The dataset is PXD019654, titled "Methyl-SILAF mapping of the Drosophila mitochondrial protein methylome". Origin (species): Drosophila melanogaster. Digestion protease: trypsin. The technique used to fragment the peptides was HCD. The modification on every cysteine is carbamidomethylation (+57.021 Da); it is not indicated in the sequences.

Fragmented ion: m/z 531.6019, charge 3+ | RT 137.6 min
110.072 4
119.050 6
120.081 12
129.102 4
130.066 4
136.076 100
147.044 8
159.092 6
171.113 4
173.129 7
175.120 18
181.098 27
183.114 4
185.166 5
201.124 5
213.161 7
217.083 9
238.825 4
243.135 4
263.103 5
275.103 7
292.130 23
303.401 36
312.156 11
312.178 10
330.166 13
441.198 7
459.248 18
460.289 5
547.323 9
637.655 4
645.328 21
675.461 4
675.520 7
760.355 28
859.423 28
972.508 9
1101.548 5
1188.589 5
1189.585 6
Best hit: YQLSELVDWFHR
Conf.: 0.99
Runners-up: none found
Molecular formula: C75H105N19O20 | Calculated monoisotopic mass: 1591.7783 Da | Error: +3.5 ppm | Explained intensity: 73% | Measured neutral mass: 1591.784 Da
Ions assigned:
| m/z | ion |
|---|---|
| 136.076 | imm. Y |
| 859.423 | y6 |
| 760.355 | y5 |
| 292.130 | b2 |
| 645.328 | y4 |
| 459.248 | y3 |
| 175.120 | y1 |
| 330.166 | int(LSE) |
| 120.081 | imm. F |
| 312.156 | int(LSE-H2O) |
| 312.178 | y2 |
| 217.083 | int(SE) |
| 972.508 | y7 |
| 213.161 | int(LV) |
| 275.103 | b2-NH3 |
| 173.129 | int(LS-CO) |
| 159.092 | imm. W |
| 1189.585 | y9 M+1 |
| 1188.589 | y9 |
| 201.124 | int(LS) |
| 185.166 | int(LV-CO) |
| 1101.548 | y8 |
| 183.114 | int(LS-H2O) |
| 243.135 | int(EL) |
| 110.072 | imm. H |